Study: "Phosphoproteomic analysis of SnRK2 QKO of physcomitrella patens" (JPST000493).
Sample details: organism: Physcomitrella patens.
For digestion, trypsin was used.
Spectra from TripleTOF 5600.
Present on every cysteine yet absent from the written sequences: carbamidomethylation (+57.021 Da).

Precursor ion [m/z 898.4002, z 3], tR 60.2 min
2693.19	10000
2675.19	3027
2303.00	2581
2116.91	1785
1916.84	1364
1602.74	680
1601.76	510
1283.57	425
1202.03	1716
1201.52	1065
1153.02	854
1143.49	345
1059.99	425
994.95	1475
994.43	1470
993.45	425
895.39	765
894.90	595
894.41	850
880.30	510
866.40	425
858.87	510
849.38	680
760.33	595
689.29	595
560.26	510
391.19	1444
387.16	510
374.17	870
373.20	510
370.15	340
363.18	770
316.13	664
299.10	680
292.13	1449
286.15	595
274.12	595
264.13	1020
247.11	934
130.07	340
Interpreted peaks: {"a(2)": 264.13, "b(2)-H2O": 274.12, "b(2)": 292.13, "y(3)": 363.18, "b(3)-NH3": 374.17, "b(3)": 391.19, "b(4)-NH3": 560.26, "b(5)-NH3": 689.29, "b(6)-NH3": 760.33, "y(15)++": 858.87, "y(16)++": 894.41, "y(8)": 993.45, "y(18)++": 994.43, "y(20)-NH3++": 1143.49, "y(21)++": 1201.52, "y(21)++ M+1": 1202.03, "y(17)": 1916.84, "y(19)": 2116.91, "y(20)": 2303.00, "p": 2693.19}
Peptide candidates:
* QYVWEAEADSGSYTIREETDSEK, 90%
Elemental formula: C115H169N29O46
Calculated mass: 2692.1776 Da
Bonds covered: 9 of 22
Stretches of unproven order: Q1-Y2, D9-I15, R16-D20, S21-K23